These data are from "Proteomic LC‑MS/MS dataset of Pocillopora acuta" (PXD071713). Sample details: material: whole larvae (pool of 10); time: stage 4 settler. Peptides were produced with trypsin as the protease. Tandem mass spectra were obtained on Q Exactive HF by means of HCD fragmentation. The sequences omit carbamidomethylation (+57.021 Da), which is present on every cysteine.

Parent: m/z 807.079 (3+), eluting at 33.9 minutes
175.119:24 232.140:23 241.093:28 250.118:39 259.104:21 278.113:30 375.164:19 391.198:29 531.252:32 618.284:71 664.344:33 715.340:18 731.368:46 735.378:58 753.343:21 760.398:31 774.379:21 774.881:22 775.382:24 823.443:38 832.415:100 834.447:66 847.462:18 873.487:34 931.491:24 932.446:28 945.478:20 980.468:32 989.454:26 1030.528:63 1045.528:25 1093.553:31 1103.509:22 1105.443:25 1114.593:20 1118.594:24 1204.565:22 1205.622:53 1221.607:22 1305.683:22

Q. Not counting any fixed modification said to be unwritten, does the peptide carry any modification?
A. Modifications to report: none.

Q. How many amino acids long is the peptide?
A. A total of 23 residues.

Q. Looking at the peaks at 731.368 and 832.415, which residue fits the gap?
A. The difference is 101.047, which corresponds to threonine (T), residue mass 101.048.

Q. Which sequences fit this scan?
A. IKFAGQDIPGSPYNVTISPSDGR
Assignment confidence: 99%
Lower-ranked matches: none close

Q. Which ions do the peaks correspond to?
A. y1 = 175.119, y2 = 232.140, y5 = 531.252, y6 = 618.284, y7 = 731.368, y8 = 832.415, y9 = 931.491, y10 = 1045.528, y19++ = 980.468, b7 = 760.398, b8 = 873.487, b11 = 1114.593, int. PYN = 375.164

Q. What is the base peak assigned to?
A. The ion at m/z 832.415 is y8, corresponding to the last 8 residues (TISPSDGR), charge 1+.

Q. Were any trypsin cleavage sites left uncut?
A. 1, namely after K2.